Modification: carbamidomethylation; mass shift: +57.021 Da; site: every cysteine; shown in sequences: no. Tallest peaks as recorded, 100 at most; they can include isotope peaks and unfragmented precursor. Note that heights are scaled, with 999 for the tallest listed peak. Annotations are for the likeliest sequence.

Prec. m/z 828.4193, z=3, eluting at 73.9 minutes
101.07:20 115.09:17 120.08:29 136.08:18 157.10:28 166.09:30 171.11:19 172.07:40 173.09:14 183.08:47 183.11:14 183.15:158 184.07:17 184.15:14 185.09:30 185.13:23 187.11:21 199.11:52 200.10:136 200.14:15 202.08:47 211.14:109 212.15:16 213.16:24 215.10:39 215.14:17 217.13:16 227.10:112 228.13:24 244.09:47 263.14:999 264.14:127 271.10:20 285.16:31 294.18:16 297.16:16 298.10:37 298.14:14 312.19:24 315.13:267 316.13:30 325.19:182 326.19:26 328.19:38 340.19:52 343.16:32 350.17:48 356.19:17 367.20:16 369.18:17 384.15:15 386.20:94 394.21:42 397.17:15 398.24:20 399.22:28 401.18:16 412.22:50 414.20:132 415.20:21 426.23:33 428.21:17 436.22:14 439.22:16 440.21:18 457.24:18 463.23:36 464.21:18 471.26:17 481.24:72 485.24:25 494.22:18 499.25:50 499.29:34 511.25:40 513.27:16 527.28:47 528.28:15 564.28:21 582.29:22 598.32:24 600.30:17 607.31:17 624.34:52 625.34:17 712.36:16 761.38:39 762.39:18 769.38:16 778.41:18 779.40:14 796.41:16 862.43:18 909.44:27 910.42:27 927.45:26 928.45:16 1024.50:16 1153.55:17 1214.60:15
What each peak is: 263.14 y2+, 315.13 b3+, 325.19 int(PIN), 183.15 int(PI-CO), 200.10 b2+, 414.20 b4+, 264.14 y2+ isotope, 227.10 int(PE), 211.14 int(PI), 386.20 a4+, 199.11 int(TP), 340.19 int(PEI), 624.34 int(PEIGNL), 412.22 int(PINS), 499.25 int(PINSS), 350.17 y3+, 202.08 int(NS), 183.08 b2-NH3+, 244.09 int(QD), 527.28 b5+, 172.07 int(NG), 511.25 int(PEIGN), 215.10 int(DV), 761.38 y7+, 328.19 int(DVI), 298.10 b3-NH3+, 499.29 a5+, 426.23 int(TPIN), 343.16 int(QDV), 285.16 int(IGN), 316.13 b3+ isotope, 185.09 int(SP), 166.09 y1+, 120.08 Imm-F, 157.10 int(SP-CO), 399.22 int(DVIA), 909.44 b10-H2O+, 910.42 b10-NH3+, 326.19 int(PIN) isotope, 927.45 b10+, 228.13 int(NL), 213.16 int(VI), 598.32 b6+, 312.19 int(TPI), 185.13 int(IA), 187.11 int(DV-CO), 415.20 b4+ isotope, 101.07 Imm-Q, 398.24 int(VIAN), 171.11 int(IG), 762.39 y7+ isotope, 862.43 y8+, 1153.55 b12+, 356.19 int(IANG), 625.34 int(PEIGNL) isotope, 184.07 int(NS-H2O), 294.18 int(TPI-H2O), 769.38 b8+, 1024.50 b11+, 212.15 int(PI) isotope, 928.45 b10+ isotope, 712.36 b7+, 528.28 b5+ isotope, 200.14 int(NL-CO), 397.17 b4-NH3+, 184.15 int(PI-CO) isotope, 173.09 int(AT)
Call: AQDVIANGGTPEIGNLATPINSSPF (prob. 99%)
PTMs: none
Chemical formula: C108H171N29O38
Theoretical neutral mass: 2482.2340 Da
Intensity explained: 86%
Backbone bonds with an ion: 15 of 24
Protein match: Photosystem I reaction center subunit XI (psaL, P95822)
Residues: 2-26
Protein's organism: Synechococcus elongatus
Cleavage: one end was not made by the enzyme
Stretches of unproven order: A1-Q2, G9-T10, I13-A17, P19-S22

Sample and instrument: The sample material stems from Synechococcus elongatus PCC 7942 = FACHB-805. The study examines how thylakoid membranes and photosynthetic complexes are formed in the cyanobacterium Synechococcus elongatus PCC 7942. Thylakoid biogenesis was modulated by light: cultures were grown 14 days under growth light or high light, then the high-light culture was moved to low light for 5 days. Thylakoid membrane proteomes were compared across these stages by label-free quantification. Sample conditions: strain: PCC 7942; material: isolated thylakoid membranes; genotype: wild type; medium: BG11; treatment: growth light (40 µmol photons m-2 s-1); time: 14 days. Proteins were cut into peptides with trypsin. The instrument used was Q Exactive.